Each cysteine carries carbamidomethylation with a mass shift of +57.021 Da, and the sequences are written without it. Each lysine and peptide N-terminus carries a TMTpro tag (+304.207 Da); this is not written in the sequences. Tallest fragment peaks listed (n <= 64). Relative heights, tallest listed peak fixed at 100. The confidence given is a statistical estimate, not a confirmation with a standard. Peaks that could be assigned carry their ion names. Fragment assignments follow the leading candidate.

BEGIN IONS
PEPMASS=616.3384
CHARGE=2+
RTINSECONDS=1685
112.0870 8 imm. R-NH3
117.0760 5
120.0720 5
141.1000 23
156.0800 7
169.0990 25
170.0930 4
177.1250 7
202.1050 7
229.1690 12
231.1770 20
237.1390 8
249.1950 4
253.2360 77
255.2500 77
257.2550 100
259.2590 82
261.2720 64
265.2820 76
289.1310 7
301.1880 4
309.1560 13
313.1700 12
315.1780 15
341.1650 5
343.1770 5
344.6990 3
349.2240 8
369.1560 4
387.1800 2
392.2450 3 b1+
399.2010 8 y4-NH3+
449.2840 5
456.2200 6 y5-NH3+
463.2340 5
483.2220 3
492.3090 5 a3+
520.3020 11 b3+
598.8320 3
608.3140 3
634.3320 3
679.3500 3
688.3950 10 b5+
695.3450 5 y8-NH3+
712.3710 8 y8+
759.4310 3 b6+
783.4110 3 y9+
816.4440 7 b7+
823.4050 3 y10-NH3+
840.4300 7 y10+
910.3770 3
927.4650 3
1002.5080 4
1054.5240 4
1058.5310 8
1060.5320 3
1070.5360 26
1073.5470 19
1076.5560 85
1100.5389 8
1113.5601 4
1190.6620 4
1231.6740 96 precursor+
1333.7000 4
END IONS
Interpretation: SGAPAAGPGSR
Match probability: 90%
PTMs: only the fixed ones
Chemical formula: C45[13C]7H87N15[15N]2O17
Monoisotopic mass: 1230.6641 Da
Error: -1.5 ppm
Backbone bonds with an ion: 6 of 10
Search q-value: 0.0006
Observed mass: 1230.662 Da

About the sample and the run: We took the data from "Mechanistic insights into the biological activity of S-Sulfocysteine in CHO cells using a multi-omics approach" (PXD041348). Species sampled: Cricetulus griseus. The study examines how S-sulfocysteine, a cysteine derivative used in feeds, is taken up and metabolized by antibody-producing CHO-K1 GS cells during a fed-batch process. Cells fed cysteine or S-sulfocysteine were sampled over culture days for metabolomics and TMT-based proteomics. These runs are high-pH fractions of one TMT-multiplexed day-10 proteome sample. The sample: run type: fraction series; strain: CHO-K1 GS; material: cells; extract: tryptic peptides, high pH reversed-phase fraction; fraction: fraction 2. Proteolytic enzyme: trypsin. MS used: timsTOF Pro.